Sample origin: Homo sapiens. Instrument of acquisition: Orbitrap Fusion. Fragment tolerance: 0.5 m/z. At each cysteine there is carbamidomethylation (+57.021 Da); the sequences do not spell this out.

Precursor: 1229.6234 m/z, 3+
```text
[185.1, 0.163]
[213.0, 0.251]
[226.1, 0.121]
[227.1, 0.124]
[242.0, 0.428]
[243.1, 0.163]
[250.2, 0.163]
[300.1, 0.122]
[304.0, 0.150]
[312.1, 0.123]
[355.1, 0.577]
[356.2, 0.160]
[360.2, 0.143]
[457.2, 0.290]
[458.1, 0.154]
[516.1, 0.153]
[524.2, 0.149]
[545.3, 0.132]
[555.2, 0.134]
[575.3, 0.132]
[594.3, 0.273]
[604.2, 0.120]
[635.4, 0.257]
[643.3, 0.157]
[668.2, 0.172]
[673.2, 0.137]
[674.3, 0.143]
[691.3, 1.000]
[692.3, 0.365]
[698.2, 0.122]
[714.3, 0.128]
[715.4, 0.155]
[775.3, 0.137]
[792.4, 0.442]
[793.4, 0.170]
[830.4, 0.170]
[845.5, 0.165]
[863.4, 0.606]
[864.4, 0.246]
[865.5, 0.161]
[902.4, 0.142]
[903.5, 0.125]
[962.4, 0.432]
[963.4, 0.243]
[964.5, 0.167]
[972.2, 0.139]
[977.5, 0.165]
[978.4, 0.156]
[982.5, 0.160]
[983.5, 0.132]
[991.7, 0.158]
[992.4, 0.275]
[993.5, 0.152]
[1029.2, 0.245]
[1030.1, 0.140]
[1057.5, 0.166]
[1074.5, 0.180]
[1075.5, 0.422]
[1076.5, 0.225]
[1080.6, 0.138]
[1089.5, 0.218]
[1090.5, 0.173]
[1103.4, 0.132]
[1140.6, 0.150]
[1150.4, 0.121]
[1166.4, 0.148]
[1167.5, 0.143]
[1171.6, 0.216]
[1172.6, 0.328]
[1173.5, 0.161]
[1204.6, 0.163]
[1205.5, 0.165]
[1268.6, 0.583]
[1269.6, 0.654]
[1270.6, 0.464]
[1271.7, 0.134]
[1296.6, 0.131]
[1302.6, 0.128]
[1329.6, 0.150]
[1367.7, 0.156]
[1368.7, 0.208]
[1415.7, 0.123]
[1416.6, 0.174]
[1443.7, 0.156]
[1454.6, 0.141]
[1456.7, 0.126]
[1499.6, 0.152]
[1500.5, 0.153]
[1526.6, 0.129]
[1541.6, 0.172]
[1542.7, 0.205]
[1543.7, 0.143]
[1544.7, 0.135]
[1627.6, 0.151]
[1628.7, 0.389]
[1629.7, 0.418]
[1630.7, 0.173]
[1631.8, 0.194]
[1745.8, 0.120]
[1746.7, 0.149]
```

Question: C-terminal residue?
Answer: K, lysine.

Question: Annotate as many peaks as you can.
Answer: 242.0 y2 or b2; 355.1 b3; 356.2 b3 iso1; 457.2 y4; 594.3 y5; 674.3 y6-NH3; 691.3 y6; 692.3 y6 iso1; 775.3 y7-NH3; 792.4 y7; 793.4 y7 iso1; 845.5 b7; 863.4 y8; 864.4 y8 iso1; 962.4 y9; 963.4 y9 iso1; 992.4 b8; 993.5 b8 iso1; 1029.2 y19^2+; 1057.5 y10-H2O; 1075.5 y10; 1076.5 y10 iso1; 1204.6 y11; 1329.6 b11; 1367.7 y12; 1454.6 y13; 1541.6 y14; 1542.7 y14 iso1; 1745.8 y16; 1746.7 y16 iso1

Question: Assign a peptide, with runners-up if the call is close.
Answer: IQLK[Label:13C(6)15N(2)]PEQFSSYLTSPDVGFSSYELVATPHNTSK[Label:13C(6)15N(2)]
How sure: almost certain, 99%

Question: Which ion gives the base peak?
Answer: The signal at m/z 691.3 corresponds to y6, namely the last 6 residues (PHNTSK), charge 1+.

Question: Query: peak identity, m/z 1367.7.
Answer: m/z 1367.7 is y12: the last 12 residues (YELVATPHNTSK), charge 1+.

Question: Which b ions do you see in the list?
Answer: b3, b7, b8 and b11.